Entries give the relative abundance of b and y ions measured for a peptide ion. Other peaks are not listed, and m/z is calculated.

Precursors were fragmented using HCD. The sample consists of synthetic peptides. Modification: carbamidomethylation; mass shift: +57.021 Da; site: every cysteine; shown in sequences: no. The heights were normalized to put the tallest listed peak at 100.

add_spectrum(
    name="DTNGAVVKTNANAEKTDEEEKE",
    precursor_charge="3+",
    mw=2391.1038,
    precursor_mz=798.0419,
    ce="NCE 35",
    peak_list=[
    (148.060, 27, "y(1)"),
    (217.082, 74, "b(2)"),
    (276.155, 100, "y(2)"),
    (331.125, 9, "b(3)"),
    (388.146, 62, "b(4)"),
    (405.198, 30, "y(3)"),
    (459.183, 40, "b(5)"),
    (504.230, 9, "y(8)²⁺"),
    (534.241, 19, "y(4)"),
    (558.252, 24, "b(6)"),
    (657.320, 11, "b(7)"),
    (661.291, 5, "y(11)²⁺"),
    (663.283, 23, "y(5)"),
    (757.384, 7, "b(15)²⁺"),
    (778.310, 17, "y(6)"),
    (804.355, 17, "y(14)²⁺"),
    (807.908, 6, "b(16)²⁺"),
    (868.403, 34, "y(15)²⁺"),
    (879.358, 47, "y(7)"),
    (917.937, 34, "y(16)²⁺"),
    (967.471, 22, "y(17)²⁺"),
    (1000.506, 7, "b(10)"),
    (1002.990, 8, "y(18)²⁺"),
    (1007.453, 25, "y(8)"),
    (1031.500, 10, "y(19)²⁺"),
    (1088.522, 17, "y(20)²⁺"),
    (1136.495, 16, "y(9)"),
    (1207.532, 15, "y(10)"),
    (1321.575, 9, "y(11)")
]
)

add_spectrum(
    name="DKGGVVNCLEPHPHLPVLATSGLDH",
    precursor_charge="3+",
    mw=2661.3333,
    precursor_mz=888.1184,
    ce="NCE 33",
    peak_list=[
    (156.077, 100, "y(1)"),
    (244.129, 14, "b(2)"),
    (271.104, 42, "y(2)"),
    (301.151, 6, "b(3)"),
    (358.172, 8, "b(4)"),
    (384.188, 6, "y(3)"),
    (441.209, 14, "y(4)"),
    (457.241, 18, "b(5)"),
    (505.269, 2, "y(10)²⁺"),
    (528.241, 18, "y(5)"),
    (556.309, 12, "b(6)"),
    (629.289, 13, "y(6)"),
    (653.814, 5, "b(12)²⁺"),
    (670.352, 6, "b(7)"),
    (678.867, 17, "y(13)²⁺"),
    (700.326, 14, "y(7)"),
    (702.340, 3, "b(13)²⁺"),
    (770.870, 13, "b(14)²⁺"),
    (795.923, 18, "y(15)²⁺"),
    (813.410, 22, "y(8)"),
    (827.412, 11, "b(15)²⁺"),
    (860.444, 2, "y(16)²⁺"),
    (912.479, 3, "y(9)"),
    (916.986, 4, "y(17)²⁺"),
    (925.473, 4, "b(17)²⁺"),
    (943.467, 4, "b(9)"),
    (982.015, 3, "b(18)²⁺"),
    (997.002, 4, "y(18)²⁺"),
    (1009.531, 48, "y(10)"),
    (1017.533, 2, "b(19)²⁺"),
    (1054.023, 8, "y(19)²⁺"),
    (1072.509, 12, "b(10)"),
    (1103.557, 7, "y(20)²⁺"),
    (1122.615, 7, "y(11)"),
    (1181.602, 2, "y(22)²⁺"),
    (1210.113, 5, "y(23)²⁺"),
    (1254.139, 2, "b(24)²⁺"),
    (1259.674, 2, "y(12)"),
    (1306.621, 9, "b(12)"),
    (1356.727, 10, "y(13)")
]
)

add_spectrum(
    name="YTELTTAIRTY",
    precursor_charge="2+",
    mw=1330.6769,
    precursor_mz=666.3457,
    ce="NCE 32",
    peak_list=[
    (182.081, 5, "y(1)"),
    (265.118, 46, "b(2)"),
    (283.129, 8, "y(2)"),
    (362.703, 1, "y(6)²⁺"),
    (394.161, 31, "b(3)"),
    (413.227, 1, "y(7)²⁺"),
    (439.230, 28, "y(3)"),
    (507.245, 5, "b(4)"),
    (525.285, 1, "b(9)²⁺"),
    (552.314, 27, "y(4)"),
    (575.809, 2, "b(10)²⁺"),
    (608.293, 2, "b(5)"),
    (623.351, 34, "y(5)"),
    (724.399, 61, "y(6)"),
    (780.377, 1, "b(7)"),
    (825.446, 100, "y(7)"),
    (938.531, 49, "y(8)"),
    (1049.563, 9, "b(9)"),
    (1067.573, 51, "y(9)"),
    (1150.610, 2, "b(10)"),
    (1168.621, 15, "y(10)")
]
)

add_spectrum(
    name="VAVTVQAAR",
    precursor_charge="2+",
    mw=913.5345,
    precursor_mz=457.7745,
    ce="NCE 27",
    peak_list=[
    (171.113, 58, "b(2)"),
    (175.119, 4, "y(1)"),
    (223.130, 1, "y(4)²⁺"),
    (246.156, 4, "y(2)"),
    (270.181, 11, "b(3)"),
    (272.664, 5, "y(5)²⁺"),
    (317.193, 9, "y(3)"),
    (323.188, 3, "y(6)²⁺"),
    (371.229, 10, "b(4)"),
    (372.722, 15, "y(7)²⁺"),
    (445.252, 33, "y(4)"),
    (544.320, 43, "y(5)"),
    (645.368, 100, "y(6)"),
    (744.436, 72, "y(7)"),
    (815.473, 29, "y(8)")
]
)

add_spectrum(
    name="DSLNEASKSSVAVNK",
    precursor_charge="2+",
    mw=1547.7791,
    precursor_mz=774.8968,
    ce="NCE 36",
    peak_list=[
    (147.113, 31, "y(1)"),
    (203.066, 28, "b(2)"),
    (261.156, 100, "y(2)"),
    (316.150, 12, "b(3)"),
    (360.224, 24, "y(3)"),
    (430.193, 14, "b(4)"),
    (431.261, 38, "y(4)"),
    (460.264, 1, "y(9)²⁺"),
    (466.720, 1, "b(9)²⁺"),
    (495.783, 4, "y(10)²⁺"),
    (530.330, 8, "y(5)"),
    (559.236, 24, "b(5)"),
    (560.304, 24, "y(11)²⁺"),
    (617.362, 15, "y(6)"),
    (630.273, 8, "b(6)"),
    (673.867, 6, "y(13)²⁺"),
    (704.394, 31, "y(7)"),
    (717.305, 6, "b(7)"),
    (832.489, 15, "y(8)"),
    (845.400, 4, "b(8)"),
    (919.521, 33, "y(9)"),
    (932.432, 7, "b(9)"),
    (990.558, 32, "y(10)"),
    (1019.464, 9, "b(10)"),
    (1118.532, 5, "b(11)"),
    (1119.600, 15, "y(11)"),
    (1189.570, 7, "b(12)"),
    (1233.643, 14, "y(12)"),
    (1288.638, 2, "b(13)")
]
)

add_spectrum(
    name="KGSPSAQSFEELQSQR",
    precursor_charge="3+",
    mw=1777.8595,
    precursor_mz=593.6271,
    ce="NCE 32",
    peak_list=[
    (175.119, 17, "y(1)"),
    (186.124, 3, "b(2)"),
    (229.124, 1, "b(5)²⁺"),
    (259.638, 2, "y(4)²⁺"),
    (264.642, 2, "b(6)²⁺"),
    (273.156, 8, "b(3)"),
    (303.178, 12, "y(2)"),
    (316.180, 5, "y(5)²⁺"),
    (328.672, 6, "b(7)²⁺"),
    (370.208, 2, "b(4)"),
    (372.188, 12, "b(8)²⁺"),
    (390.210, 70, "y(3)"),
    (445.222, 1, "y(7)²⁺"),
    (445.722, 2, "b(9)²⁺"),
    (457.241, 9, "b(5)"),
    (518.268, 100, "y(4)"),
    (518.757, 1, "y(8)²⁺"),
    (528.278, 24, "b(6)"),
    (574.765, 4, "b(11)²⁺"),
    (631.352, 64, "y(5)"),
    (656.336, 34, "b(7)"),
    (743.368, 54, "b(8)"),
    (753.863, 1, "y(13)²⁺"),
    (760.395, 69, "y(6)"),
    (889.437, 64, "y(7)"),
    (890.437, 46, "b(9)"),
    (1019.479, 25, "b(10)"),
    (1036.506, 14, "y(8)"),
    (1123.538, 15, "y(9)"),
    (1148.522, 31, "b(11)"),
    (1261.606, 4, "b(12)")
]
)

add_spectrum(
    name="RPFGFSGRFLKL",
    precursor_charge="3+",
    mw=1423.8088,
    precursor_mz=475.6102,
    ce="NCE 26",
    peak_list=[
    (132.102, 19, "y(1)"),
    (229.629, 1, "b(4)²⁺"),
    (254.161, 2, "b(2)"),
    (260.197, 5, "y(2)"),
    (303.163, 1, "b(5)²⁺"),
    (346.679, 1, "b(6)²⁺"),
    (401.230, 2, "b(3)"),
    (410.756, 2, "y(7)²⁺"),
    (453.241, 6, "b(8)²⁺"),
    (458.251, 14, "b(4)"),
    (526.775, 10, "b(9)²⁺"),
    (583.317, 54, "b(10)²⁺"),
    (586.335, 1, "y(10)²⁺"),
    (605.319, 8, "b(5)"),
    (634.861, 6, "y(11)²⁺"),
    (647.364, 100, "b(11)²⁺"),
    (733.472, 2, "y(6)"),
    (820.504, 4, "y(7)")
]
)

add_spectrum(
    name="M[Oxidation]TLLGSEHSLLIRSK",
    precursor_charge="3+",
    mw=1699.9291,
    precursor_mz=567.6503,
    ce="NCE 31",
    peak_list=[
    (147.113, 6, "y(1)"),
    (234.145, 2, "y(2)"),
    (249.090, 33, "b(2)"),
    (362.174, 15, "b(3)"),
    (390.246, 6, "y(3)"),
    (408.769, 2, "y(7)²⁺"),
    (475.258, 3, "b(4)"),
    (477.298, 14, "y(8)²⁺"),
    (503.330, 10, "y(4)"),
    (541.819, 2, "y(9)²⁺"),
    (585.336, 9, "y(10)²⁺"),
    (613.846, 98, "y(11)²⁺"),
    (616.414, 13, "y(5)"),
    (670.388, 100, "y(12)²⁺"),
    (726.930, 66, "y(13)²⁺"),
    (729.498, 12, "y(6)"),
    (777.454, 17, "y(14)²⁺"),
    (816.530, 24, "y(7)"),
    (953.589, 8, "y(8)"),
    (1226.685, 4, "y(11)")
]
)

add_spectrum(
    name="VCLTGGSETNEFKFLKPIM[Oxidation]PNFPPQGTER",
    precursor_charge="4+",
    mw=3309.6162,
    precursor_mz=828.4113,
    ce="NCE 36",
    peak_list=[
    (175.119, 19, "y(1)"),
    (260.106, 82, "b(2)"),
    (304.162, 2, "y(2)"),
    (344.175, 8, "y(6)²⁺"),
    (373.190, 8, "b(3)"),
    (392.701, 27, "y(7)²⁺"),
    (405.209, 2, "y(3)"),
    (462.231, 9, "y(4)"),
    (474.238, 3, "b(4)"),
    (571.783, 4, "y(10)²⁺"),
    (590.289, 5, "y(5)"),
    (687.342, 32, "y(6)"),
    (750.369, 5, "y(13)²⁺"),
    (784.395, 100, "y(7)"),
    (814.417, 4, "y(14)²⁺"),
    (931.463, 22, "y(8)"),
    (944.493, 2, "y(16)²⁺"),
    (946.469, 2, "y(25)³⁺"),
    (950.472, 3, "b(25)³⁺"),
    (1008.540, 3, "y(17)²⁺"),
    (1019.446, 2, "b(10)"),
    (1045.506, 7, "y(9)"),
    (1142.559, 82, "y(10)"),
    (1146.596, 2, "y(19)²⁺"),
    (1289.594, 6, "y(11)"),
    (1312.648, 3, "b(23)²⁺"),
    (1499.731, 7, "y(13)"),
    (1627.826, 2, "y(14)")
]
)

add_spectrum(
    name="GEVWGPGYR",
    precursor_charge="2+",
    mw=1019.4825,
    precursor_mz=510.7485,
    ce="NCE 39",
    peak_list=[
    (175.119, 34, "y(1)"),
    (187.071, 52, "b(2)"),
    (246.632, 7, "y(4)²⁺"),
    (286.140, 5, "b(3)"),
    (338.182, 1, "y(2)"),
    (472.219, 5, "b(4)"),
    (492.257, 38, "y(4)"),
    (529.241, 3, "b(5)"),
    (549.278, 100, "y(5)"),
    (735.357, 69, "y(6)"),
    (834.426, 11, "y(7)")
]
)

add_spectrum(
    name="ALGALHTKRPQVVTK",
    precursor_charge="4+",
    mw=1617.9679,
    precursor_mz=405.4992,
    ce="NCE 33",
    peak_list=[
    (147.113, 17, "y(1)"),
    (185.128, 9, "b(2)"),
    (242.150, 4, "b(3)"),
    (248.160, 8, "y(2)"),
    (347.229, 2, "y(3)"),
    (398.575, 14, "y(10)³⁺"),
    (414.259, 2, "y(7)²⁺"),
    (436.270, 10, "y(11)³⁺"),
    (459.949, 8, "y(12)³⁺"),
    (478.306, 3, "y(8)²⁺"),
    (478.956, 100, "y(13)³⁺"),
    (516.651, 14, "y(14)³⁺"),
    (528.830, 26, "y(9)²⁺"),
    (597.359, 24, "y(10)²⁺"),
    (636.880, 2, "b(12)²⁺"),
    (653.901, 10, "y(11)²⁺"),
    (671.409, 2, "y(6)"),
    (689.420, 2, "y(12)²⁺"),
    (717.931, 6, "y(13)²⁺"),
    (1056.652, 2, "y(9)")
]
)

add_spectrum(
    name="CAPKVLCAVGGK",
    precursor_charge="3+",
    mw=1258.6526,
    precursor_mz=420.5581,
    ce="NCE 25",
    peak_list=[
    (147.113, 4, "y(1)"),
    (180.616, 1, "y(4)²⁺"),
    (204.134, 2, "y(2)"),
    (232.075, 19, "b(2)"),
    (261.156, 13, "y(3)"),
    (296.150, 3, "y(6)²⁺"),
    (335.191, 2, "b(6)²⁺"),
    (352.692, 1, "y(7)²⁺"),
    (360.224, 8, "y(4)"),
    (415.207, 5, "b(7)²⁺"),
    (431.261, 13, "y(5)"),
    (450.725, 1, "b(8)²⁺"),
    (457.223, 1, "b(4)"),
    (466.273, 8, "y(9)²⁺"),
    (514.800, 100, "y(10)²⁺"),
    (550.318, 8, "y(11)²⁺"),
    (556.291, 4, "b(5)"),
    (591.292, 17, "y(6)"),
    (669.375, 4, "b(6)"),
    (704.376, 13, "y(7)"),
    (803.444, 18, "y(8)"),
    (900.443, 3, "b(8)"),
    (931.539, 2, "y(9)")
]
)

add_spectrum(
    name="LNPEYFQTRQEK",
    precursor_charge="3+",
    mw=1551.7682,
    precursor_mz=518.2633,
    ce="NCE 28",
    peak_list=[
    (147.113, 1, "y(1)"),
    (228.134, 13, "b(2)"),
    (276.155, 1, "y(2)"),
    (395.214, 1, "y(6)²⁺"),
    (404.214, 1, "y(3)"),
    (468.749, 2, "y(7)²⁺"),
    (550.280, 9, "y(8)²⁺"),
    (560.315, 1, "y(4)"),
    (614.801, 6, "y(9)²⁺"),
    (661.363, 2, "y(5)"),
    (663.328, 100, "y(10)²⁺"),
    (703.839, 1, "b(11)²⁺"),
    (720.349, 5, "y(11)²⁺"),
    (789.421, 2, "y(6)"),
    (936.490, 2, "y(7)"),
    (1099.553, 3, "y(8)"),
    (1228.596, 1, "y(9)")
]
)

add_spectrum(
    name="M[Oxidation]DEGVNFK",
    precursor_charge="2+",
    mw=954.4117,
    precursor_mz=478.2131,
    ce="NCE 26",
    peak_list=[
    (147.113, 21, "y(1)"),
    (263.070, 48, "b(2)"),
    (294.181, 31, "y(2)"),
    (347.182, 1, "y(6)²⁺"),
    (392.112, 23, "b(3)"),
    (404.695, 1, "y(7)²⁺"),
    (408.224, 53, "y(3)"),
    (449.134, 7, "b(4)"),
    (507.293, 13, "y(4)"),
    (548.202, 5, "b(5)"),
    (564.314, 100, "y(5)"),
    (662.245, 4, "b(6)"),
    (693.357, 65, "y(6)"),
    (808.384, 50, "y(7)")
]
)